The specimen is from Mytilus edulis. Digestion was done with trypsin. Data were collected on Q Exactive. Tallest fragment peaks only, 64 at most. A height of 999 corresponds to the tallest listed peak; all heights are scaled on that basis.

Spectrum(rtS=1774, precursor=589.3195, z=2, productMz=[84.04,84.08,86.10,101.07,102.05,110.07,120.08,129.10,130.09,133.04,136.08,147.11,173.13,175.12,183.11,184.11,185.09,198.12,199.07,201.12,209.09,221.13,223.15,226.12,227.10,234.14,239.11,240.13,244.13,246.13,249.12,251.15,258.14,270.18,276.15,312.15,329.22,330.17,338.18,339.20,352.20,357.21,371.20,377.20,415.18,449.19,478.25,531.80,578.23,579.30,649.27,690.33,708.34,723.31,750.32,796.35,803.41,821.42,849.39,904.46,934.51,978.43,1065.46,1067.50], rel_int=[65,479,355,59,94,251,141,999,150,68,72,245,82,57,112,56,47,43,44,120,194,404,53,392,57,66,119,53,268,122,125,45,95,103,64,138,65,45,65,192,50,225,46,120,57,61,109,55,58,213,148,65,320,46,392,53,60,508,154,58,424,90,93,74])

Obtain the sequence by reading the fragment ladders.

Precursor m/z 589.3195 at 2+ works out to 1176.624 Da neutral mass.

Take water plus a proton (19.018) as the start and read the y series from the C-terminus:
y1 147.11: +128.09 = K
y2 276.15: +129.04 = E
y3 377.20: +101.05 = T
y4 478.25: +101.05 = T
y5 579.30: +101.05 = T
y6 708.34: +129.04 = E
y7 821.42: +113.08 = L/I
y8 934.51: +113.09 = L/I
From the final y ion to the full peptide (MH+): 243.12 = a gap consistent with D + K, or R + S

b ions: N-terminus first, starting mass one proton (1.007):
b2 244.13: +243.12 = a gap consistent with D + K, or R + S
b3 357.21: +113.08 = L/I

These singly charged ions give only part of the sequence: {243.12}LLETTTEK. Mass does not tell L from I, so L stands for either.

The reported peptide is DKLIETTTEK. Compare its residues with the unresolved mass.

243.12: DK, 243.122 by calculation
Total: 1176.624 Da calculated, 1176.624 Da from the precursor.

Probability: 99%
Peak annotations:
  84.04 imm. E-H2O
  84.08 imm. K-NH3
  86.10 imm. L/I
  102.05 imm. E
  129.10 y1-H2O+
  130.09 y1-NH3+
  147.11 y1+
  226.12 b2-H2O+
  227.10 b2-NH3+
  244.13 b2+
  258.14 y2-H2O+
  276.15 y2+
  329.22 a3+
  339.20 b3-H2O+
  357.21 b3+
  377.20 y3+
  478.25 y4+
  531.80 y9++
  579.30 y5+
  690.33 y6-H2O+
  708.34 y6+
  803.41 y7-H2O+
  821.42 y7+
  934.51 y8+